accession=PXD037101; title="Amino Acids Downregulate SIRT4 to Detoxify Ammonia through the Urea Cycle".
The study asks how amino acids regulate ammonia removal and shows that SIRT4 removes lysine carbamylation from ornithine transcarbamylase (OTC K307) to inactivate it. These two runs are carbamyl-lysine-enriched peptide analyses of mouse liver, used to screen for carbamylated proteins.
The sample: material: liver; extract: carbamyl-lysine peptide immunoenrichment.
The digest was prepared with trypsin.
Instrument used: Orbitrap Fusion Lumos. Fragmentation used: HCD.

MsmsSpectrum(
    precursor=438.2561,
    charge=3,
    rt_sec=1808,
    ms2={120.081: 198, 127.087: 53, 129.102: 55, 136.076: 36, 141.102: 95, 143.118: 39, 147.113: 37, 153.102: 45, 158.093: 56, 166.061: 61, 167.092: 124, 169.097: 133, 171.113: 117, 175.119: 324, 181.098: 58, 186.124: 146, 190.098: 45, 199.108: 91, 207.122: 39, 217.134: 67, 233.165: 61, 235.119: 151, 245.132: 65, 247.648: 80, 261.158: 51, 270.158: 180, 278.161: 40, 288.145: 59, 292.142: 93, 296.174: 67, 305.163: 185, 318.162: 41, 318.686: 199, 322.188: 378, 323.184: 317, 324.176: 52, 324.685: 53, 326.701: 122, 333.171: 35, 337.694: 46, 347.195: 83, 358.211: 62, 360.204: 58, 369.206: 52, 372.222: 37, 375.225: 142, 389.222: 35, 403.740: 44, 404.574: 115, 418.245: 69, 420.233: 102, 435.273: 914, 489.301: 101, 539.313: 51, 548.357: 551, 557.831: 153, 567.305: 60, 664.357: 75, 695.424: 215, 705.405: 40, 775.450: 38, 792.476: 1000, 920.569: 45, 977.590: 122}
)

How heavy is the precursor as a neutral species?
From (m/z − 1.00728) × 3 we get 1311.746 Da.

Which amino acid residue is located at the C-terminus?
R (arginine).

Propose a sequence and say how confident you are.
* TPHK[Carbamidomethyl]PFLLFR, fairly confident

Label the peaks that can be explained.
| m/z | ion |
|---|---|
| 120.081 | imm(F) |
| 158.093 | y1-NH3 |
| 171.113 | a2 |
| 175.119 | y1 |
| 181.098 | b2-H2O |
| 199.108 | b2 |
| 207.122 | internal-PH-CO |
| 233.165 | internal-FL-CO |
| 235.119 | internal-PH |
| 261.158 | internal-FL |
| 305.163 | y2-NH3 |
| 322.188 | y2 |
| 323.184 | internal-HK[Carbamidomethyl] |
| 358.211 | internal-PFL |
| 372.222 | y8^3+ |
| 404.574 | y9^3+ |
| 418.245 | y3-NH3 |
| 420.233 | internal-PHK[Carbamidomethyl] |
| 435.273 | y3 |
| 489.301 | y7^2+ |
| 548.357 | y4 |
| 557.831 | y8^2+ |
| 567.305 | internal-HK[Carbamidomethyl]PF |
| 664.357 | internal-PHK[Carbamidomethyl]PF |
| 695.424 | y5 |
| 775.450 | y6-NH3 |
| 792.476 | y6 |
| 977.590 | y7 |